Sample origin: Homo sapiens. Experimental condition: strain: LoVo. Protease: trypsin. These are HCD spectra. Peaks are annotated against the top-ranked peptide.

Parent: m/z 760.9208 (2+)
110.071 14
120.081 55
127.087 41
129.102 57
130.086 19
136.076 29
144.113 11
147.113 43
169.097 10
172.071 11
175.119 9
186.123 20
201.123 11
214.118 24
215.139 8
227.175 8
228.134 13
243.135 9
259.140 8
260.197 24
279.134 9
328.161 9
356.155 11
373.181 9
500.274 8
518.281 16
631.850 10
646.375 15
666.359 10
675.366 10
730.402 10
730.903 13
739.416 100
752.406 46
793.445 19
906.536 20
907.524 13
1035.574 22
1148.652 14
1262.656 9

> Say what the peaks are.
147.11	y1
260.20	y2
518.28	y4
646.38	y5
793.45	y6
906.54	y7
1035.57	y8
1148.65	y9
631.85	y10^2+
675.37	y11^2+
259.14	b2
373.18	b3
129.10	y1-H2O
130.09	y1-NH3
500.27	y4-H2O
666.36	y11-H2O^2+
356.16	b3-NH3
144.11	a1
752.41	precursor-NH3^2+
215.14	internal LE-CO
228.13	internal NL
243.14	internal LE
120.08	immonium F

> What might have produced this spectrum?
1) (carb)-KSNLELFKEELK, 99%